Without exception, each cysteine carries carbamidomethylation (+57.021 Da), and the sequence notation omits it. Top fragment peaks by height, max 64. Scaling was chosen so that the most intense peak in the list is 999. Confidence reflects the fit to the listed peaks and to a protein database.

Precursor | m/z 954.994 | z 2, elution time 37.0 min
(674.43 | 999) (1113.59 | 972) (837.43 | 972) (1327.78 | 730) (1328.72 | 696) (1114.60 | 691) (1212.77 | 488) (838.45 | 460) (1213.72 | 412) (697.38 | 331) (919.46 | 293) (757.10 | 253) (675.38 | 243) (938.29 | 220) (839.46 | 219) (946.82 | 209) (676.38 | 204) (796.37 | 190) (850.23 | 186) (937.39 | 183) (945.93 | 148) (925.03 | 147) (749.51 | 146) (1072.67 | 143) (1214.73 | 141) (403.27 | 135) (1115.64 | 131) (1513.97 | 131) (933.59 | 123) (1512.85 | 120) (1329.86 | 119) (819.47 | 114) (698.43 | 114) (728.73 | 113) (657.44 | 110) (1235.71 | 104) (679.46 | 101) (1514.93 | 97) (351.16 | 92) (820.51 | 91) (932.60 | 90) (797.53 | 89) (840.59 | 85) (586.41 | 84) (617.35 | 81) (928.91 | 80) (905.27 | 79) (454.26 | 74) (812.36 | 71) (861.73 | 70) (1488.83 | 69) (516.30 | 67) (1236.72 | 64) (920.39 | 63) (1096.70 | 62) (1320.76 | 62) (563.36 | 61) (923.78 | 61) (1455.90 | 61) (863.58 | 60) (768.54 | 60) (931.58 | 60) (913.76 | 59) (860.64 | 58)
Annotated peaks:
- 403.27: y3 +NNR
- 516.30: y4 +I
- 617.35: y5 +T
- 674.43: y6 +G
- 837.43: y7 +Y
- 1113.59: y9 +YL
- 1212.77: y10 +V
- 1327.78: y11 +D
- 1455.90: y12 +K
- 728.73: y12++
- 1512.85: y13 +G
- 757.10: y13++
- 850.23: y15++ +SV
- 454.26: b5
- 697.38: b7 +KD
- 796.37: b8 +V
- 1072.67: b10 +YL
- 1235.71: b11 +Y
- 657.44: y6-NH3
- 819.47: y7-H2O
- 932.60: y8-H2O
- 933.59: y8-NH3
- 1096.70: y9-NH3
- 679.46: b7-H2O
- 1488.83: b14-H2O
- 768.54: a8
- 931.58: a9
- 945.93: parent-H2O++
- 675.38: y6 isotope
- 698.43: b7 isotope
- 797.53: b8 isotope
- 838.45: y7 isotope
- 1114.60: y9 isotope
- 1213.72: y10 isotope
- 1236.72: b11 isotope
- 1328.72: y11 isotope
- 1513.97: y13 isotope
Best hit: [Gln->pyro-Glu]-QVSVGKDVYLYGTINNR 0.99
Modifications: cyclisation to pyroglutamate on the N-terminus; Monoisotopic mass: 1907.9741 Da; Backbone bonds with an ion: 11 of 16; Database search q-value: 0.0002; Residues the ladder does not order: Q1-V2, S3-V4, Y9-L10, N15-R17

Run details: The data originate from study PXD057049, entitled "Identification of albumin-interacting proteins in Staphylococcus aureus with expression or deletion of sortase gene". Sample source (organism): Staphylococcus aureus. The sample: genotype: srtA deletion; treatment: albumin bait; extract: albumin pull-down. The digesting enzyme was trypsin. Which instrument and fragmentation? LTQ Orbitrap Elite and CID. The fragment scans are low resolution (about ±0.5 m/z).